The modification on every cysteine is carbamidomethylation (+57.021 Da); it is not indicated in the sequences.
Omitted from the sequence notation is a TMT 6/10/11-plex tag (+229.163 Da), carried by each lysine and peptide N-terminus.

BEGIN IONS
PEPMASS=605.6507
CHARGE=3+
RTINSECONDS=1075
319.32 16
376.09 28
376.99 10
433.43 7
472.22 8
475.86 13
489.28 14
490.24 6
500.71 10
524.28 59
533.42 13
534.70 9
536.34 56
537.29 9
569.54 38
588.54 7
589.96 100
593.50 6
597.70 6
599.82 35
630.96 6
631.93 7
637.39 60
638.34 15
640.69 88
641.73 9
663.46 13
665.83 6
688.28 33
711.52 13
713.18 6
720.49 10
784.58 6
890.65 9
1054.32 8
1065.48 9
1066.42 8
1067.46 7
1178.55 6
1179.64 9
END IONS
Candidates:
1. GENSYGLDITCK	very strong
Modified residues: only the fixed ones
Theoretical neutral mass: 1813.9286 Da
Matched intensity: 65%
Bonds covered: 5 of 11
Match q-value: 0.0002
Species: Homo sapiens
Observed mass: 1813.930 Da
Annotated peaks: y3++ (319.32); y1 or y4++ (376.09); y5++ (433.43); b7++ (475.86); b8-H2O++ (524.28); b8++ (533.42); y2 (536.34); y2 13C (537.29); b9++ (589.96); y3 (637.39); y3 13C (638.34); b10++ (640.69); b11-H2O++ (711.52); b11++ (720.49); b8 (1065.48); b8 13C (1066.42); b9 (1178.55)

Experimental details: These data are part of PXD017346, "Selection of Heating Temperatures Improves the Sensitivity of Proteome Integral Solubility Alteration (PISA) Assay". organism=Homo sapiens. The study evaluates how the choice of heating temperatures affects the sensitivity of the proteome integral solubility alteration (PISA) thermal shift assay. Human cell line lysate was treated with a ligand (here 10 mM NAD) or control, heated at selected temperatures (52 and 54 °C), and the soluble fractions were compared by TMT-based quantitative proteomics. The sample: material: cell line lysate. The proteins had been digested by trypsin. Mass spectrometer: Orbitrap Fusion. Fragmentation method: CID. Low-resolution MS/MS; allow 0.5 m/z on fragment masses.